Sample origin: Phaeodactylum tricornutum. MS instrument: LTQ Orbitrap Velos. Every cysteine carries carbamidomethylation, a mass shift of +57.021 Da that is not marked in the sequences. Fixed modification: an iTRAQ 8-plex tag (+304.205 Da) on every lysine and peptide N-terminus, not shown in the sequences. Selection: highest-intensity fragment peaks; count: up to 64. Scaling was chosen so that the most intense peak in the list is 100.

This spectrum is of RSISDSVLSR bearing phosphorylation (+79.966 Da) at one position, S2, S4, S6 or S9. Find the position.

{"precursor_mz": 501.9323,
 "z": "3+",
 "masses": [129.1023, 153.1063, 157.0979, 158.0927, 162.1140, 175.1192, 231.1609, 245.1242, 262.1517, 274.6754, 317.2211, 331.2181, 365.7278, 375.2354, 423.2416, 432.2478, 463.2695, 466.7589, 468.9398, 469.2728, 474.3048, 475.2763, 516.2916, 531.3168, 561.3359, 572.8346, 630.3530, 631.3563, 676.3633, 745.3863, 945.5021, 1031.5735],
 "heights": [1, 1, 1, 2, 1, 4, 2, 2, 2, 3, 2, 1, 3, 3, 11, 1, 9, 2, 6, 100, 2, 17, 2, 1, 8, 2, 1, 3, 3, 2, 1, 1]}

The site is S4, that is, RSIS[Phospho]DSVLSR. Evidence: b2^2+ at 274.6754 and b3^2+ at 331.2181. Fits S4. Does not fit S2. Judged by y5 at 561.3359 and y6 at 676.3633, the fit is to S4 and not to S6. The modification must be on S4, not on S9, to fit y3 at 375.2354, y5 at 561.3359 and y6 at 676.3633.

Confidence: 98%
Labelled peaks:
y1-17 158.09
y1 175.12
b1^2+ 231.16
y2-17 245.12
y2 262.15
b2^2+ 274.68
b3^2+ 331.22
b4-98^2+ 365.73
y3 375.24
b5-98^2+ 423.24
b6-98^2+ 466.76
p-98^3+ 469.27
y4 474.30
b7-98^2+ 516.29
b2-17 531.32
y5 561.34
b8-98^2+ 572.83
y6 676.36
y7-98 745.39
y9-98 945.50
b7-98 1031.57